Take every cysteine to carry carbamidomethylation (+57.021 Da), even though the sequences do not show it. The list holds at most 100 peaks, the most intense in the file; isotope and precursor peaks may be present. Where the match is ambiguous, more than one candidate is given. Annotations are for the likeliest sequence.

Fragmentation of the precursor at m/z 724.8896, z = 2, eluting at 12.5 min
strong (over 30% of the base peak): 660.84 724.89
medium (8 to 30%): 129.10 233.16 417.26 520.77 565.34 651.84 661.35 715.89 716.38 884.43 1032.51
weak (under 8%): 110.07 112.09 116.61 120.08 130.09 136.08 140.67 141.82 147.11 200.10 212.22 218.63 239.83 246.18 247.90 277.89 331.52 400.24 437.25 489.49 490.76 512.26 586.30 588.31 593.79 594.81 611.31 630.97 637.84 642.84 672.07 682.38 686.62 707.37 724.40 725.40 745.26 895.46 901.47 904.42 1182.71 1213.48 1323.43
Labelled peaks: parent++ 724.89 | parent-NH3++ 716.38 | b7+ 884.43 | b8++ 520.77 | y4+ 565.34 | a2+ 233.16 | parent-H2O++ 715.89 | b3+ 417.26 | y1-H2O+ 129.10 | y8+ 1032.51 | b10++ 651.84 | y1+ 147.11 | b8-NH3++ 512.26 | parent++ isotope 725.40 | immonium H 110.07 | immonium F 120.08 | immonium R-NH3 112.09 | y7+ 895.46 | y9-NH3++ 586.30 | b5+ 682.38 | immonium Y 136.08 | b9-NH3++ 593.79 | y2+ 246.18 | y1-NH3+ 130.09 | y9++ 594.81 | b3-NH3+ 400.24
Putative peptide: FIRHQSDRYVK - secure
Chemical formula: C65H101N21O17
Monoisotopic mass: 1447.7684 Da
Explained intensity: 67%
Precursor neutral mass: 1447.765 Da
Order not fixed by the main ion series: F1-I2, S6-D7

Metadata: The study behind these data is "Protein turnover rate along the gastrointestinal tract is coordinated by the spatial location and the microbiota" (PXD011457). The sample was obtained from Mus musculus. Conditions of this sample: fraction: SAX fraction pH 11. The proteins had been digested by trypsin. The spectra were recorded with HCD fragmentation.